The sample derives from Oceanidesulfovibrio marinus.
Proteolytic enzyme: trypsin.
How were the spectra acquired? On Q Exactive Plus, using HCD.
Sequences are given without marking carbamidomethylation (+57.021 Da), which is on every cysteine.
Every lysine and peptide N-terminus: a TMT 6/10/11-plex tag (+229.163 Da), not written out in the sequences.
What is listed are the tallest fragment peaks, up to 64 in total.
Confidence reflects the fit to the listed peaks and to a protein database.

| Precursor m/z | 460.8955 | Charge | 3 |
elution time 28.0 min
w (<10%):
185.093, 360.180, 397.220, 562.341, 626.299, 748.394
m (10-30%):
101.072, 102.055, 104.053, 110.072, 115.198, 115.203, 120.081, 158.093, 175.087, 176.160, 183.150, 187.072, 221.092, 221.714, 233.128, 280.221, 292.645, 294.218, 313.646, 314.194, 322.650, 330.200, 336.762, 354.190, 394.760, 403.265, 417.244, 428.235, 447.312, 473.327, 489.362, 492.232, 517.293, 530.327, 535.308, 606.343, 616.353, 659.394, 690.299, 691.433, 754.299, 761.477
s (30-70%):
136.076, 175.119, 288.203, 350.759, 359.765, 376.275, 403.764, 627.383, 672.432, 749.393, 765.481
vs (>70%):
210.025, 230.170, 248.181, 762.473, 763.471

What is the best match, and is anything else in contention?
  M(+15.99)DM(+15.99)DPLELR | 99%

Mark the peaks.
y1 = 175.119, y2 = 288.203, y3 = 417.244, y4 = 530.327, y5 = 627.383, y5^2 = 314.194, b2 = 492.232, b4 = 754.299, y1-NH3 = 158.093, b2-CH4SO = 428.235, b4-CH4SO = 690.299, immonium E = 102.055, immonium M = 104.053, cleaved tag = 230.170